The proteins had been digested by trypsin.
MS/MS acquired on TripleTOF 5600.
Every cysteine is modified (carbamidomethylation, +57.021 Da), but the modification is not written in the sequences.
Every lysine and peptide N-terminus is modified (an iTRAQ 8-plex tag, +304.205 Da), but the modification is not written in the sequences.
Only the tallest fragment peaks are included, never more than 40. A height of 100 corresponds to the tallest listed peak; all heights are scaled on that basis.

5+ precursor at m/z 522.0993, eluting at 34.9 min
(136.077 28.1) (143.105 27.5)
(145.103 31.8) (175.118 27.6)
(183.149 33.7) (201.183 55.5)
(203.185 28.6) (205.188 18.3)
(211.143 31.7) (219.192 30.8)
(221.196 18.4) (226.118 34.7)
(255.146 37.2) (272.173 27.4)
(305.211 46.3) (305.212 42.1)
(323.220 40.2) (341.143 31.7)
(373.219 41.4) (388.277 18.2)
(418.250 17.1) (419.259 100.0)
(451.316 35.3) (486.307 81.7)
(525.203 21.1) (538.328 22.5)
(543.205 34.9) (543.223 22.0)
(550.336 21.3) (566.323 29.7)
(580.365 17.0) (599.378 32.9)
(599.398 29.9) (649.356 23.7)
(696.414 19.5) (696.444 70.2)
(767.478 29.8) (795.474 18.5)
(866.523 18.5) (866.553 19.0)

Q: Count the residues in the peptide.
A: It contains 18 residues.

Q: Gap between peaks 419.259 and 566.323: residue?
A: For a gap of 147.064, the match is phenylalanine (F), with residue mass 147.068.

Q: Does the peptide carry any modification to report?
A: Modifications to report: none.

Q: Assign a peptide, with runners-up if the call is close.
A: NFTKPQDSDVVAPLITPR
Certainty: secure

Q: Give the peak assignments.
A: b(1) (419.26), y(4) (486.31), y(6) (696.44), intact tag (305.21), y(3) (373.22), y(2)-NH3 (255.15), internal PQDSD (543.21), internal PQ (226.12), internal PL-CO (183.15), y(5) (599.38), internal PL (211.14), internal PQD (341.14), y(7) (767.48), b(2) (566.32), y(1) (175.12), y(2) (272.17), b(3)-H2O (649.36), a(2) (538.33), b(4)++ (550.34), y(8) (866.55)

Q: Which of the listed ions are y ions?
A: y1, y2, y3, y4, y5, y6, y7 and y8.

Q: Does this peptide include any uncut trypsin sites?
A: The peptide contains none.